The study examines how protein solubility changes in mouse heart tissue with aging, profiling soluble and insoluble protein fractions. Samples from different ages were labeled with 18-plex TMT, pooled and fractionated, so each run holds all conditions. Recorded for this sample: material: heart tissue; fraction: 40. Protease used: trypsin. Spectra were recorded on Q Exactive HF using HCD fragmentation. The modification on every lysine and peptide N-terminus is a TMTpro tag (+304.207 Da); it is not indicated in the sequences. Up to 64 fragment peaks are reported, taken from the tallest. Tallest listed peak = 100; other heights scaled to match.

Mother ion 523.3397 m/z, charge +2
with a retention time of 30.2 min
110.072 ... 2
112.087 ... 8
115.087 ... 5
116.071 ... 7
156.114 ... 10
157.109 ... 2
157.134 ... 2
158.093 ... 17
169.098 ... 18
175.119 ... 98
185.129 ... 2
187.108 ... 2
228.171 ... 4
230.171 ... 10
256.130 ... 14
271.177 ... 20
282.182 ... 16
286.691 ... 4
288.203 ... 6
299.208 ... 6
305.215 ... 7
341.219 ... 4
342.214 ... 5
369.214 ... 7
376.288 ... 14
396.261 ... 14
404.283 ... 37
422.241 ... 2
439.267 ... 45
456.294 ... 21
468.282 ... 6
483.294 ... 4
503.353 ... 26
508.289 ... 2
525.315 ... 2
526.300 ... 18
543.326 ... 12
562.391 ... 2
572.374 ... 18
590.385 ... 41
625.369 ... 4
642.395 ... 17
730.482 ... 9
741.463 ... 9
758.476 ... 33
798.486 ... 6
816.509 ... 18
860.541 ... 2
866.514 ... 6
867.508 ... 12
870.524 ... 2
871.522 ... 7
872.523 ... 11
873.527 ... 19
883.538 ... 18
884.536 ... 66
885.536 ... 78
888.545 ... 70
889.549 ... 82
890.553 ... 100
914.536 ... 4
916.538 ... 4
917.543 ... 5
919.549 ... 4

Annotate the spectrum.
112.087 -> imm R-NH3, 157.109 -> y(1)-H2O, 158.093 -> y(1)-NH3, 175.119 -> y(1), 256.130 -> internal SPA, 271.177 -> y(2)-NH3, 282.182 -> internal PAL, 288.203 -> y(2), 305.215 -> cleaved tag, 342.214 -> y(3)-NH3, 369.214 -> internal SPAL, 376.288 -> a(1), 404.283 -> b(1), 439.267 -> y(4)-NH3, 456.294 -> y(4), 503.353 -> b(2), 525.315 -> y(5)-H2O, 526.300 -> y(5)-NH3, 543.326 -> y(5), 562.391 -> a(3), 572.374 -> b(3)-H2O, 590.385 -> b(3), 625.369 -> y(6)-NH3, 642.395 -> y(6), 730.482 -> a(5), 758.476 -> b(5)

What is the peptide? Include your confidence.
VVSPALR (98%)

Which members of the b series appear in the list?
b1, b2, b3 and b5.